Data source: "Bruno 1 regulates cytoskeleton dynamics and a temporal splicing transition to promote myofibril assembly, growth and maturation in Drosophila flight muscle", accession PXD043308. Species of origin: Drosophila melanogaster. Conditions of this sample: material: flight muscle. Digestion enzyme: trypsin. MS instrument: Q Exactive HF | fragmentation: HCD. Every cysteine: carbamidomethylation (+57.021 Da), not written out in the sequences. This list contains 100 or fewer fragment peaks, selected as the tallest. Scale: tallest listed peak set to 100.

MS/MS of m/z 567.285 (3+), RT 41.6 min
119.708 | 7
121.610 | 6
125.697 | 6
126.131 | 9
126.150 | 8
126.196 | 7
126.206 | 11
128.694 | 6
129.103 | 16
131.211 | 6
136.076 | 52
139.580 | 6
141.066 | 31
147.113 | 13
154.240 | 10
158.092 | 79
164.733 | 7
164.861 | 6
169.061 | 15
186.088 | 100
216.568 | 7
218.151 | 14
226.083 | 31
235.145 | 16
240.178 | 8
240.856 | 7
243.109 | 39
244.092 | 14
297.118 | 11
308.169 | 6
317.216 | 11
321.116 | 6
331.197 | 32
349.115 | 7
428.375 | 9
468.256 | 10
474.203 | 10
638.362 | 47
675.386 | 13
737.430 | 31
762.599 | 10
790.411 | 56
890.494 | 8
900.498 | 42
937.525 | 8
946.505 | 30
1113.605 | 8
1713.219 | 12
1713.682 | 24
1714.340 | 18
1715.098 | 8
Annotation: 147.11: y1, 331.20: y3, 468.26: y4, 638.36: y6, 737.43: y7, 900.50: y8, 1113.61: y10, 244.09: b2, 129.10: y1-H2O, 226.08: b2-H2O, 297.12: b3-H2O, 308.17: internal GIH, 136.08: imm. Y
Proposed peptides: {"ENANGTNVYVGIHPSK": 0.99}
PTMs: none; Theoretical neutral mass: 1698.8325 Da; Intensity explained: 33%; Bonds covered: 8 of 15; From protein: GEO07453p1 (RpL26, Q9VVU2); Taxon: Drosophila melanogaster; Observed mass: 1698.833 Da; Residues whose order the peaks leave open: E1-N2, A3-T6, N7-V8, G11-I12, P14-S15
Likely co-fragmented peptide: NAGVDGAMVVAK, 2+, precursor 566.30. Ions: 186.09: b2, 218.15: y2, 243.11: b3, 317.22: y3, 675.39: y7, 790.41: y8, 946.51: y10